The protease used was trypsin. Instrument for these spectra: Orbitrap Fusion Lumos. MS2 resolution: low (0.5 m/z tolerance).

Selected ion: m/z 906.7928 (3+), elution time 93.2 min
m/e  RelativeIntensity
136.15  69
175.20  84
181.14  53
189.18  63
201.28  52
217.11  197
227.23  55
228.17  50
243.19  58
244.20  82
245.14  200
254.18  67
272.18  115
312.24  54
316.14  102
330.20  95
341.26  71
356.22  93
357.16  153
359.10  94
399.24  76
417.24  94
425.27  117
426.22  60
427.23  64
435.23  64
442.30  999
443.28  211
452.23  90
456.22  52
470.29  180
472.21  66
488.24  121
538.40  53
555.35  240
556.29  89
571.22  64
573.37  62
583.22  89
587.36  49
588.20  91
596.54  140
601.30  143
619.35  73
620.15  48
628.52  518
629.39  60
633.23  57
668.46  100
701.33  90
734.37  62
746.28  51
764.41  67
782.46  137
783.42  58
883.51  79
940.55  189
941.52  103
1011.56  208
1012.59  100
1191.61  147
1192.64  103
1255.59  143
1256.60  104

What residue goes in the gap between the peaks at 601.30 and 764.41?
Peak-to-peak difference 163.11; matches tyrosine (Y), residue mass 163.06.

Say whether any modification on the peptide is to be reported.
Yes, record oxidation on M15.

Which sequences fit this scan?
SEISALYVEDNIEPM[+15.9949]AGTNIIPGLR
Estimated confidence: very strong

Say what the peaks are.
y1 +R = 175.20, y4 +PGL = 442.30, y5 +I = 555.35, y6 +I = 668.46, y7 +N = 782.46, y8 +T = 883.51, y9 +G = 940.55, y10 +A = 1011.56, y12 +PM[+15.9949] = 1255.59, y12++ = 628.52, b2 +SE = 217.11, b3 +I = 330.20, b4 +S = 417.24, b5 +A = 488.24, b6 +L = 601.30, b7 +Y = 764.41, y4-NH3 = 425.27, y5-NH3 = 538.40, y12-H2O++ = 619.35, b3-H2O = 312.24, b4-H2O = 399.24, b5-H2O = 470.29, b6-H2O = 583.22, b7-H2O = 746.28, a2 = 189.18, a6 = 573.37, imm(Y) = 136.15, y4 iso1 = 443.28, y5 iso1 = 556.29, y7 iso1 = 783.42, y9 iso1 = 941.52, y10 iso1 = 1012.59, y12 iso1 = 1256.60